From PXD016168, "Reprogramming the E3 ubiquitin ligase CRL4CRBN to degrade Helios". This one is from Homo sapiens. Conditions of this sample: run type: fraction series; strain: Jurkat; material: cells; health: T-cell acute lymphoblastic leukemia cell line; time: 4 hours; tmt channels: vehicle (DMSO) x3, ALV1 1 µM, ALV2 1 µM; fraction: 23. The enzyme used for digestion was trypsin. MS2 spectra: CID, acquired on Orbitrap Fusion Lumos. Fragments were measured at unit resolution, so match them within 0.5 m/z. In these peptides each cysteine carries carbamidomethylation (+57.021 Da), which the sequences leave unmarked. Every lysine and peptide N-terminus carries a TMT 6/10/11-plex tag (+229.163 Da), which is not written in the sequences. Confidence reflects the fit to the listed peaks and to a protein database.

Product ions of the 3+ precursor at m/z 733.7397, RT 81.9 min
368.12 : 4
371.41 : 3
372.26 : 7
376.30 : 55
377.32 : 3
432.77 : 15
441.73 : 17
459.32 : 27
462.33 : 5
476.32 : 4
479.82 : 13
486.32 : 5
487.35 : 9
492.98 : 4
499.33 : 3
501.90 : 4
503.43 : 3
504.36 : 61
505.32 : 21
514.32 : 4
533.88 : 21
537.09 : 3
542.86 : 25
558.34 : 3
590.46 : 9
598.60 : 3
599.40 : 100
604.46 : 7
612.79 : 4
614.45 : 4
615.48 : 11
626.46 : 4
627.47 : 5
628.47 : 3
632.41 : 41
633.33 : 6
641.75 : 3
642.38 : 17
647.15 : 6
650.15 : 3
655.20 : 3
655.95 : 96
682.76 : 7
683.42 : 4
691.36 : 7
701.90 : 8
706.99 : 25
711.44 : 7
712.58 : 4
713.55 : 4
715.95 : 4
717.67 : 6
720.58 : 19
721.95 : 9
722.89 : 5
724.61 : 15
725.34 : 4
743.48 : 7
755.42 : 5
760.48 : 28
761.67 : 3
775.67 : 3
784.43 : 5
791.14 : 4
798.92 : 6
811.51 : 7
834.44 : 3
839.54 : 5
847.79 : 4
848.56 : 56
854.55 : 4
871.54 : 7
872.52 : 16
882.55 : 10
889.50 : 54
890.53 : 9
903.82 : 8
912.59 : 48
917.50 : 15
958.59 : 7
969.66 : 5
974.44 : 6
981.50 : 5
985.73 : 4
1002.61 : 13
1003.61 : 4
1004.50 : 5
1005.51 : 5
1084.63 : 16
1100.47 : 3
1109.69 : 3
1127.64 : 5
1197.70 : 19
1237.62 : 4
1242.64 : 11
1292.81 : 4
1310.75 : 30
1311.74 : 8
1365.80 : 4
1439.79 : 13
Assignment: AASPPASASDLIEQQQK
Confidence: confident, 99%
Modified residues: only the fixed ones
Calculated monoisotopic mass: 2198.1949 Da
Mass error: +1.1 ppm
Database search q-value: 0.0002
Protein: Striatin-interacting protein 1 (STRIP1, Q5VSL9)
Protein's organism: Homo sapiens
Precursor neutral mass: 2198.197 Da
Fragment assignments: 599.40: b11^2, 655.95: b12^2, 504.36: y2, 848.56: b15^2, 376.30: y1, 889.50: y5, 912.59: b16^2, 632.41: y3, 1310.75: b12, 760.48: y4, 459.32: b3, 542.86: b10^2, 505.32: y2 M+1, 533.88: b10-18^2, 1197.70: b11, 720.58: b13^2, 441.73: b8^2, 1084.63: b10, 872.52: y5-17, 432.77: b8-18^2, 1439.79: b13, 1002.61: y6, 882.55: b8, 487.35: y2-17, 590.46: b11-18^2, 890.53: y5 M+1, 1311.74: b12 M+1, 743.48: y4-17, 372.26: b2, 811.51: b7, 633.33: y3 M+1, 969.66: b9, 486.32: y2-18, 784.43: b14^2, 614.45: y3-18, 1003.61: y6 M+1, 761.67: y4 M+1, 377.32: y1 M+1